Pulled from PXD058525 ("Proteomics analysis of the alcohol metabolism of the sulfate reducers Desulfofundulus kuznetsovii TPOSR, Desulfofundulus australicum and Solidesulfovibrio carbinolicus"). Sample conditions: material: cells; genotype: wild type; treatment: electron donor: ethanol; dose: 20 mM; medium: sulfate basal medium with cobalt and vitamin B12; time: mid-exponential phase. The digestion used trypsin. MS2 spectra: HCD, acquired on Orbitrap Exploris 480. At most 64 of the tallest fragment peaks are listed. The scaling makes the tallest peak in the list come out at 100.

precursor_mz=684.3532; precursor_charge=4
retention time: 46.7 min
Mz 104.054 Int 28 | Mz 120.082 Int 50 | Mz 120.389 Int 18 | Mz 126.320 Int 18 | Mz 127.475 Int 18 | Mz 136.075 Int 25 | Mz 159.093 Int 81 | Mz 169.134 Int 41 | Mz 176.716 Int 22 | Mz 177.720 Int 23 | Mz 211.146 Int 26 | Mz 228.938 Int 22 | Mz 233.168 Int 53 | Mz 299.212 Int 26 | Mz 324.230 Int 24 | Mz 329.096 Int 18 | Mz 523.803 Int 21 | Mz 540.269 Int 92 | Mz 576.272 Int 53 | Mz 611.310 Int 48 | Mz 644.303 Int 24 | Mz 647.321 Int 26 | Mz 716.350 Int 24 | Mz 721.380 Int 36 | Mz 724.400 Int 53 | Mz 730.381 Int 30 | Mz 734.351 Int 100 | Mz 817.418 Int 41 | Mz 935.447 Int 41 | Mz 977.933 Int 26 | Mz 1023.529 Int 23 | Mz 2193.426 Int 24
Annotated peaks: y4 = 540.27 | y5 +A = 611.31 | y6 +L = 724.40 | y9 +DAL = 1023.53 | y15^2 = 817.42 | int(PVFENG) = 644.30 | immonium M = 104.05 | immonium F = 120.08
Best candidate: IGGVPVFENGMPVADDLDALLAPHMR - tentative, 60%